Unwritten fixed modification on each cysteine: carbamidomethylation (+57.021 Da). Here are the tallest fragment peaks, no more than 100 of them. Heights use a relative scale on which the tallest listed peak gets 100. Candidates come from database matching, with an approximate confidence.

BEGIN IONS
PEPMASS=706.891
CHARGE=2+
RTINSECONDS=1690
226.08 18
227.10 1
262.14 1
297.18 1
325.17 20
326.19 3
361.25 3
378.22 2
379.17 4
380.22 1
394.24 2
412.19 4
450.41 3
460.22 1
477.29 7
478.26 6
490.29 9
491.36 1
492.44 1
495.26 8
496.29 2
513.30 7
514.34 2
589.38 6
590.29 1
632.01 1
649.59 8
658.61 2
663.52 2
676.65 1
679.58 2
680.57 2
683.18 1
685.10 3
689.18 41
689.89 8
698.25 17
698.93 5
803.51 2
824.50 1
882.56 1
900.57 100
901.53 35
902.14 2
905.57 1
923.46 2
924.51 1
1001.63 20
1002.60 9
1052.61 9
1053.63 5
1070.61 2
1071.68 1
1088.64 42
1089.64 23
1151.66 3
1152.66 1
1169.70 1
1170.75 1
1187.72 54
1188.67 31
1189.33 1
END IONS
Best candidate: NINIALGNIEVDK
Confidence in the match: 90%
Lower-ranked matches: none found
Formula: C61H105N17O21 | Monoisotopic mass: 1411.7671 Da | Cleavages seen: 3 of 12 | From protein: AraC family transcriptional regulator (G6Y24_08025, A0A6M1XSN3) | Order not fixed by the main ion series: N1-I9, D12-K13
What each peak is: 325.17 [b3-NH3] | 1052.61 [b10] | 490.29 [y4] | 1151.66 [b11] | 361.25 [y3] | 923.46 [b9] | 679.58 [b7-NH3] | 1152.66 [b11 isotope] | 491.36 [y4 isotope] | 924.51 [b9 isotope]

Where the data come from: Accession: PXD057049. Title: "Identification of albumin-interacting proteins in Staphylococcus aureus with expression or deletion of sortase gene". In terms of species, the sample is from Staphylococcus aureus. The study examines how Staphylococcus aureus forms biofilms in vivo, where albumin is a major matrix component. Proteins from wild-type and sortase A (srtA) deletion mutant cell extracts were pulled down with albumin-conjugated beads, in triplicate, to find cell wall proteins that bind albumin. Recorded for this sample: genotype: wild type; treatment: albumin bait; extract: albumin pull-down. Digestion protease: trypsin. Fragmentation: CID; instrument: LTQ Orbitrap Elite. Fragment masses are of low resolution, good to about 0.5 m/z.